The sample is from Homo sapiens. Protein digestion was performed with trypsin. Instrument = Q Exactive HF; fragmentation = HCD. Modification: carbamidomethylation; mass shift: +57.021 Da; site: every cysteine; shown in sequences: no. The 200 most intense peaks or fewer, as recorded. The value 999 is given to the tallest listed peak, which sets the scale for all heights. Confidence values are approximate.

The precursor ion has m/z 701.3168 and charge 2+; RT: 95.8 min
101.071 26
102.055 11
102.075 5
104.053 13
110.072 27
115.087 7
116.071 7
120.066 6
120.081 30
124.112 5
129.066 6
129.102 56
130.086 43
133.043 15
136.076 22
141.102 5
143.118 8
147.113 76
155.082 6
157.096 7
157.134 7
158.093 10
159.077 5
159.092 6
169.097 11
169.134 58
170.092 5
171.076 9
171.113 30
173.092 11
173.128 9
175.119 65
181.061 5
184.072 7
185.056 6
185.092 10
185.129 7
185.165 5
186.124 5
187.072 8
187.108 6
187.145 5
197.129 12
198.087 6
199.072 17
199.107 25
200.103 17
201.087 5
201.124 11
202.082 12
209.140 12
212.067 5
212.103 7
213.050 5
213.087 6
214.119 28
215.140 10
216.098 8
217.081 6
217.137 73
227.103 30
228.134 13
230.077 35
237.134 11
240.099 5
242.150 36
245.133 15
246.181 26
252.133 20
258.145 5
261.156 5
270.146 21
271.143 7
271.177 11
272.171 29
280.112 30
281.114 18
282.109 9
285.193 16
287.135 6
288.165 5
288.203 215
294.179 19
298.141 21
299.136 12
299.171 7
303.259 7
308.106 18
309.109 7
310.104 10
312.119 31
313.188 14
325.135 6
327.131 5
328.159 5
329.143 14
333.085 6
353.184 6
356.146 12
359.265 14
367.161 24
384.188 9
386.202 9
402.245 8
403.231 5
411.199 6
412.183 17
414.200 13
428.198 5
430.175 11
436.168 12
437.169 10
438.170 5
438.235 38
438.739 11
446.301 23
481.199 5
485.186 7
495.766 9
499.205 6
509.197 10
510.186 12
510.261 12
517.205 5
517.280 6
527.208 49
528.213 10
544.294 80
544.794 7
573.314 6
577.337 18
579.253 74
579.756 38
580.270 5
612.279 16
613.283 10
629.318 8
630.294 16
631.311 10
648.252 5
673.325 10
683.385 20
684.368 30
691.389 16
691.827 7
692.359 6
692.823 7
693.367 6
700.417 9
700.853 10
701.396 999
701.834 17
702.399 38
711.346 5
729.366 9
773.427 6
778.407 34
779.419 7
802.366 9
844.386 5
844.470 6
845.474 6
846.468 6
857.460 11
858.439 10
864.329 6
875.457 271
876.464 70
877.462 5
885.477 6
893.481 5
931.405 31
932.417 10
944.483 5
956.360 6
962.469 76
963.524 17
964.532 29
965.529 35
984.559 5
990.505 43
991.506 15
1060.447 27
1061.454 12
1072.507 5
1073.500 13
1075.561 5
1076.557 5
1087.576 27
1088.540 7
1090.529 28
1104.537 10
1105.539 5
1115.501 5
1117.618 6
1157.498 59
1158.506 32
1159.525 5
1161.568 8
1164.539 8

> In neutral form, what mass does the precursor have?
First m/z − 1.00728, then × 2: 1400.619 Da.

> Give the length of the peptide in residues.
Residue count: 11.

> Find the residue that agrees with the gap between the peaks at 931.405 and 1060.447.
They sit 129.042 apart, and that matches glutamate (E) (residue mass 129.043).

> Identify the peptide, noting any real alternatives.
IMPEEEYSEFK - secure, 99%

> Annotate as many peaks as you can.
147.113: y1+ | 294.179: y2+ | 510.261: y4+ | 673.325: y5+ | 802.366: y6+ | 931.405: y7+ | 1060.447: y8+ | 1157.498: y9+ | 579.253: y9++ | 245.133: b2+ | 129.102: y1-H2O+ | 130.086: y1-NH3+ | 328.159: y5-H2O++ | 217.137: a2+ | 102.055: E immonium | 104.053: M immonium | 120.081: F immonium | 136.076: Y immonium | 579.756: y9++ 13C | 932.417: y7+ 13C | 1061.454: y8+ 13C | 1158.506: y9+ 13C
Apparently also in the isolation window: LGAAQSPFNDLNR (2+), giving 171.113: b2+ | 175.119: y1+ | 242.150: b3+ | 313.188: b4+ | 402.245: y3+ | 962.469: y8+ | 1090.529: y9+ | 1161.568: y10+